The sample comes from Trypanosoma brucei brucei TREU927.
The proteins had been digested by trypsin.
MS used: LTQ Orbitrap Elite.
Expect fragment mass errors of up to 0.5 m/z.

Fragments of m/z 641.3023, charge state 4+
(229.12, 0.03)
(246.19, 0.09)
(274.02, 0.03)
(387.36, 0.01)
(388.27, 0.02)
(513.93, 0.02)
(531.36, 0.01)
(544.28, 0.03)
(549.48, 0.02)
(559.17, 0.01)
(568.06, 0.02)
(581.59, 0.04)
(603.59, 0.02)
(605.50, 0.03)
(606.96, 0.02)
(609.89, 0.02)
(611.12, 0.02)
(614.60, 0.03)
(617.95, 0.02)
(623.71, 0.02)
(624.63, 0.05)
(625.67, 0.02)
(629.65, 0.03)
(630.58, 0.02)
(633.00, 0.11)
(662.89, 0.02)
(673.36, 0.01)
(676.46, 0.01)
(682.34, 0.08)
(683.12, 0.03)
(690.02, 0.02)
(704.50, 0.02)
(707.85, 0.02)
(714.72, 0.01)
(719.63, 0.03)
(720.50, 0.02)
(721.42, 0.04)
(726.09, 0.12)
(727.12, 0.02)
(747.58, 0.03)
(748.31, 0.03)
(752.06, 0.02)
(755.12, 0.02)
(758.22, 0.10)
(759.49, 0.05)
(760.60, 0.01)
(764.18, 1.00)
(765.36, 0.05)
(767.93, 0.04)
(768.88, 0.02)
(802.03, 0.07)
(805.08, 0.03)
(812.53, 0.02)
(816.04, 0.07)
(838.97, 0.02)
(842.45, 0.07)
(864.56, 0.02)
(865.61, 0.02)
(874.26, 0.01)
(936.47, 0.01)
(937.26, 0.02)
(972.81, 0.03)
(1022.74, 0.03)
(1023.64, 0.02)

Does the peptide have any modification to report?
Yes, it has carbamidomethylation on C1 and carbamidomethylation on C15.

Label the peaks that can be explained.
864.56 = y7 | 633.00 = y10²⁺ +THY | 747.58 = y12²⁺ +DI | 816.04 = y13²⁺ +H | 682.34 = y17³⁺ | 246.19 = a2 | 726.09 = b18³⁺ or y18³⁺ | 865.61 = y7+i

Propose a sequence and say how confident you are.
C[+57.0215]INMTALQHDITHYC[+57.0215]TTDLVR (0.99)

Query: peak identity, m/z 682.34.
The ion observed at m/z 682.34 is y17³⁺. It represents the last 17 residues (TALQHDITHYCTTDLVR), charge 3+.

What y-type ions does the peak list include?
y7, y10, y12, y13 and y17.

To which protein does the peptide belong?
EngB-type G domain-containing protein (Tb11.01.8760, Q380Y8), residues 245 to 265.